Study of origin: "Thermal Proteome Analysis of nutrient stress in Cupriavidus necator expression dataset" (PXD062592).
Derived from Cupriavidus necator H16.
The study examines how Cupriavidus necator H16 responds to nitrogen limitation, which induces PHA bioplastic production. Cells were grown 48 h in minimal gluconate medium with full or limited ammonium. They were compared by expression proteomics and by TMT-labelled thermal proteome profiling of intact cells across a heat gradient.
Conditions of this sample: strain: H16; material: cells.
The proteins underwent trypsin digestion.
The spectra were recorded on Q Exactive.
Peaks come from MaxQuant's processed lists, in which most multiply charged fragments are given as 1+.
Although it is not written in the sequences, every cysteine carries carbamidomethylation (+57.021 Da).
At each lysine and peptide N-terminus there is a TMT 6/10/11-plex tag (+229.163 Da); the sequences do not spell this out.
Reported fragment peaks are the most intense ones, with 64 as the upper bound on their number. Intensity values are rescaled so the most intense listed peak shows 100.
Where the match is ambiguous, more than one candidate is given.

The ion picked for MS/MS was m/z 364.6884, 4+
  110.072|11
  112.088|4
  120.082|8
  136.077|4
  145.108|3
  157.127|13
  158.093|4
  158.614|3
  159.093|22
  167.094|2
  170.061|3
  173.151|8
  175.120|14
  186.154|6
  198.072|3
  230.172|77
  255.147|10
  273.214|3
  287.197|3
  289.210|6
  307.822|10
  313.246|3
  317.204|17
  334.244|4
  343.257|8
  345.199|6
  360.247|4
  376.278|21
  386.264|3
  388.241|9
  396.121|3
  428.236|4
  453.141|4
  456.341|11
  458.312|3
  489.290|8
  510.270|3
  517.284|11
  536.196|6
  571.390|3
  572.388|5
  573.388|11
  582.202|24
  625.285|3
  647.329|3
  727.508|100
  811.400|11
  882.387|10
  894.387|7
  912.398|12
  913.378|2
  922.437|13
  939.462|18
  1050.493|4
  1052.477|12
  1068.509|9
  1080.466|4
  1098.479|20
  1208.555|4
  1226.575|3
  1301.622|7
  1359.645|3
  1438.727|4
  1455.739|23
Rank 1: no reliable match
Precursor neutral mass: 1454.724 Da